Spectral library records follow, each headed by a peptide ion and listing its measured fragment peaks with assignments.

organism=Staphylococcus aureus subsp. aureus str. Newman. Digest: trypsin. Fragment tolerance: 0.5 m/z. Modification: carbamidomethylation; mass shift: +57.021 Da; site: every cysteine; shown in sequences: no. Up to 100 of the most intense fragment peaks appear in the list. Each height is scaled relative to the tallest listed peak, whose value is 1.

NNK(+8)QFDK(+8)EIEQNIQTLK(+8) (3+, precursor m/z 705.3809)
215.26  0.01
226.03  0.02
228.16  0.01
234.17  0.04
243.07  0.02
249.07  0.01
279.15  0.03
293.21  0.02
296.16  0.02
297.12  0.02
313.22  0.02
314.15  0.05
347.24  0.04 = b3-H2O
356.31  0.03
365.25  0.02 = b3
369.26  0.03 = y3
391.26  0.02
392.27  0.02
409.18  0.04
462.19  0.05
471.66  0.04
491.41  0.05 = y8^2
494.94  0.14
500.68  0.05
510.61  0.06
518.62  0.06
538.24  0.09
542.38  0.05
579.36  0.13
588.39  0.08
590.61  0.09
632.09  0.08 = b10^2
651.23  0.15
680.53  0.09 = y11^2
686.76  0.10
687.61  0.44
688.42  0.10
693.08  0.08
693.98  0.18
695.95  1.00 = b11^2
764.59  0.05
765.61  0.16
777.56  0.10
786.56  0.34
811.63  0.12 = y13^2
829.85  0.20
830.62  0.12
867.26  0.16
868.15  0.17
870.57  0.15
871.58  0.15
875.70  0.17 = y14^2
885.72  0.15
894.71  0.24
919.45  0.10
932.53  0.12
943.51  0.10 = y15^2
944.44  0.09
975.87  0.14
976.67  0.13
981.67  0.14 = y8
997.19  0.17
999.56  0.07
1000.60  0.06
1002.75  0.06
1010.72  0.08
1053.55  0.17
1054.59  0.09
1062.63  0.13
1063.59  0.05
1092.35  0.05
1094.67  0.06 = y9
1112.62  0.04
1113.67  0.05
1166.64  0.10
1167.63  0.07
1175.67  0.10
1176.78  0.03
1196.72  0.07
1213.77  0.04
1214.69  0.07
1262.69  0.05 = b10
1263.70  0.03 = b10 iso1
1271.77  0.05
1272.83  0.02
1280.73  0.01
Estimated confidence: confident, 99%

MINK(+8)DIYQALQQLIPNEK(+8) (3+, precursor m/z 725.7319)
211.28  0.01
228.08  0.02
229.21  0.02
235.07  0.02
242.27  0.01
243.11  0.01
244.19  0.04
249.60  0.02
266.20  0.04 = y2-H2O
268.31  0.08
298.26  0.03
300.27  0.04
315.07  0.04
317.32  0.03
325.25  0.03
341.22  0.10 = b3-H2O
360.37  0.04
379.33  0.10
383.33  0.04
397.26  0.08
398.20  0.05
436.19  0.06
437.28  0.07
438.68  0.08
440.22  0.12
454.39  0.06
494.43  0.07
495.33  0.93 = y4 or b4
496.41  0.11
499.50  0.06
514.46  0.07
543.57  0.17 = b9^2
553.30  0.19
554.42  0.07
571.37  0.08
577.47  0.07
586.04  0.07
600.14  0.09 = b10^2
608.47  0.32 = y5
610.82  0.11
644.82  0.11
665.23  0.13
690.34  0.24
697.44  0.12
704.54  0.14 = y6-NH3
707.65  0.21
708.42  0.31
710.84  0.11
714.61  0.19
765.74  0.08
770.32  0.15
774.76  0.46
777.18  0.12
784.62  0.94 = b13^2
827.71  0.16
832.41  0.16
840.94  1.00 = y14^2 or b14^2
841.71  0.71
842.56  0.43
843.31  0.22
886.10  0.20
886.77  0.34 = b7
888.80  0.18
906.81  0.36
929.81  0.18
962.44  0.18
967.30  0.11
971.34  0.59
982.09  0.10
992.91  0.11
1006.48  0.10
1010.91  0.09 = b17^2
1014.61  0.13 = b8
1068.52  0.07
1085.81  0.07 = b9
1086.92  0.03 = b9 iso1
1089.62  0.02
1094.25  0.03
1137.61  0.08
1158.10  0.02
1161.83  0.03 = y10
1165.68  0.02
1169.78  0.02
1178.60  0.02
1179.36  0.02
1198.73  0.07 = b10
1241.94  0.03
1264.70  0.02
1276.79  0.02
1289.01  0.01
1300.97  0.02
1318.51  0.02
1326.42  0.01
1376.66  0.02
1399.89  0.01
1428.72  0.01
1429.85  0.01
1444.25  0.02
1613.00  0.01
1635.98  0.01
Estimated confidence: confident, 98%